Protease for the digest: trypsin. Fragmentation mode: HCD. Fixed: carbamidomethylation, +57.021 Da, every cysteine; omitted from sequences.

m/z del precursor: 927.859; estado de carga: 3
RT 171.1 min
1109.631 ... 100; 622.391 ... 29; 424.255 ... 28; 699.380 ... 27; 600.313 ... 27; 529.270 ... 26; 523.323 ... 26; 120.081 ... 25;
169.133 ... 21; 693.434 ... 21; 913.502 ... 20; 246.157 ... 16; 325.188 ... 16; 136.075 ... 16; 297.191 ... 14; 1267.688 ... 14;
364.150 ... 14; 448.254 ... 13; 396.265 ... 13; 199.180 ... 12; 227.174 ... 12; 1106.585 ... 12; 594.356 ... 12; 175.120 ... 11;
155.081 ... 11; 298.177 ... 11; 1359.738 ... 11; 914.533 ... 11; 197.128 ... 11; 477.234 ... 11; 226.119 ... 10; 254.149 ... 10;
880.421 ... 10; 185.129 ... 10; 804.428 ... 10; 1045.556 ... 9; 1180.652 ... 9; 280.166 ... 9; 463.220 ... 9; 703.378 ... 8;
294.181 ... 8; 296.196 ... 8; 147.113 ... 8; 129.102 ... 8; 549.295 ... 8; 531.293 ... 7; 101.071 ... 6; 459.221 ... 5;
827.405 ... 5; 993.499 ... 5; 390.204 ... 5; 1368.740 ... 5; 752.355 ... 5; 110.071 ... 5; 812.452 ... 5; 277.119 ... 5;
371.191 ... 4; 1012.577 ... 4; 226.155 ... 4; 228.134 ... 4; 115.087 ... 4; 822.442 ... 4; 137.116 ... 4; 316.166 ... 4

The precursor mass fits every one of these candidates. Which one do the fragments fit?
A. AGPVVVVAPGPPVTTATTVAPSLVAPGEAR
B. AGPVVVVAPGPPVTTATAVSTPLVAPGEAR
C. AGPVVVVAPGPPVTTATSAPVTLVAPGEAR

Answer: C, AGPVVVVAPGPPVTTATSAPVTLVAPGEAR. Totals of matched b and y ions: 14 for A, 15 for B and 18 for C.

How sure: 99%
Peak annotations:
175.120  y1
246.157  y2
529.270  y5
600.313  y6
699.380  y7
812.452  y8
913.502  y9
1012.577  y10
1109.631  y11
1180.652  y12
1267.688  y13
1368.740  y14
226.119  b3
325.188  b4
424.255  b5
523.323  b6
622.391  b7
693.434  b8
448.254  y9-H2O++
101.071  a2
297.191  a4
155.081  int. GP
169.133  int. PV-CO
197.128  int. PV
254.149  int. GPV
280.166  int. PVT-H2O
294.181  int. PPV
296.196  int. PVV
298.177  int. PVT